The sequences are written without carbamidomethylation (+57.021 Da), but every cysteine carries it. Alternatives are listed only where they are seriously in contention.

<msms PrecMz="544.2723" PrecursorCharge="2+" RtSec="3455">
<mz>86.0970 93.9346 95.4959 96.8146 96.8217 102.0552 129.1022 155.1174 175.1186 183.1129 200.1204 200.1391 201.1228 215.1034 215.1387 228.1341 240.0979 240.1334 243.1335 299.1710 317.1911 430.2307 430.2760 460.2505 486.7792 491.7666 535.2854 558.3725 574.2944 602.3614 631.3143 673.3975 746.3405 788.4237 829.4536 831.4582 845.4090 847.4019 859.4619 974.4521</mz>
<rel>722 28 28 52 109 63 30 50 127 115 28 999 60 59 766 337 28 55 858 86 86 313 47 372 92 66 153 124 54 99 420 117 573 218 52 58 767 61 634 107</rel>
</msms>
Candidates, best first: {"LEVDGNPSTR": "99%"}
PTMs: none; Elemental formula: C44H74N14O18; Monoisotopic mass: 1086.5306 Da; Mass error: -0.5 ppm; Bond coverage: 7 of 9; Residues the ladder does not order: P7-T9
Peaks accounted for: b(2) 243.1335, y(8) 845.4090, a(2) 215.1387, L/I immonium 86.0970, y(7) 746.3405, y(6) 631.3143, y(4) 460.2505, y(1) 175.1186, y(9) 974.4521, E immonium 102.0552, internal VD 215.1034, y(5) 574.2944
Probable second peptide in the scan: NIADDKIAAR, charge 2, m/z 543.80; its peaks: b(2) 228.1341, b(3) 299.1710, y(3) 317.1911, y(4) 430.2760, y(5) 558.3725, y(6) 673.3975, y(7) 788.4237, y(8) 859.4619

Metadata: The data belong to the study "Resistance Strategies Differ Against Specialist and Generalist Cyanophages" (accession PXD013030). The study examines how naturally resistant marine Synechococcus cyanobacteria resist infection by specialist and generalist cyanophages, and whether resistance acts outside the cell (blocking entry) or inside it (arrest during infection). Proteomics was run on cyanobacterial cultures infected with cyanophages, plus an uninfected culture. Conditions of this sample: organism: Synechococcus; treatment: cyanophage infection. The digesting enzyme was trypsin. Spectra were recorded on Q Exactive using HCD fragmentation.